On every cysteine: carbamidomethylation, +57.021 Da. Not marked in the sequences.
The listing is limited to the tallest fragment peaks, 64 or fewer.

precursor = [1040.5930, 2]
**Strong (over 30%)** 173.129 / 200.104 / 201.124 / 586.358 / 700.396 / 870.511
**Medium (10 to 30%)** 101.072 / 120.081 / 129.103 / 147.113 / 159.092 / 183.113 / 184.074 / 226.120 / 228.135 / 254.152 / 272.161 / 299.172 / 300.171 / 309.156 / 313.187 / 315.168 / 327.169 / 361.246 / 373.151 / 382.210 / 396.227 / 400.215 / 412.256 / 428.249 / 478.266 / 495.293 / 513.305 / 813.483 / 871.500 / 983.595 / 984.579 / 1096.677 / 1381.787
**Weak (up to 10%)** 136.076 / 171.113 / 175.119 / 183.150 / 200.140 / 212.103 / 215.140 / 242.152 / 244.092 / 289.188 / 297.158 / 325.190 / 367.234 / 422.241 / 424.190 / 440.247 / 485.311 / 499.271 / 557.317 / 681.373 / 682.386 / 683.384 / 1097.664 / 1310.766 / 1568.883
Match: TVAQLWADVILGLNPQTIK (confident, 99%)
Formula: C96H158N24O27; Intensity explained: 79%; Precursor neutral mass: 2079.171 Da; Stretches of unproven order: T1-V2, W6-A7, D8-V9, P15-Q16, T17-I18
Explained peaks:
ion	m/z
y5	586.358
b2	201.124
y8	870.511
a2	173.129
internal AQ	200.104
y6	700.396
internal PQT	327.169
y9	983.595
y10	1096.677
internal PQ	226.120
b4	400.215
b5-18	495.293
b3	272.161
internal AQL	313.187
internal PQT-18	309.156
imm(W)	159.092
b5	513.305
y3	361.246
imm(Q)	101.072
internal LW	300.171
internal VAQ	299.172
y1-18	129.103
y1	147.113
b4-18	382.210
internal VAQL	412.256
internal LN	228.135
y7	813.483
b3-18	254.152
internal WAD	373.151
b2-18	183.113
internal LN-28	200.140
internal TI	215.140
b6-18	681.373
y6-18	682.386
y12	1310.766
a5	485.311
internal QL	242.152
internal VA	171.113
internal LNP	325.190
internal AQLW	499.271
internal NP	212.103

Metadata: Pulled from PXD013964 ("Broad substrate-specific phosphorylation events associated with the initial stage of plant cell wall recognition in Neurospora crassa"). The sample derives from Neurospora crassa. Sample details: strain: FGSC 2489; genotype: wild type; medium: Vogel's salts, pre-grown on 2% sucrose; treatment: D-xylose; dose: 2 mM; time: 2 minute. The digestion used trypsin. Measurements were performed with Q Exactive as the instrument.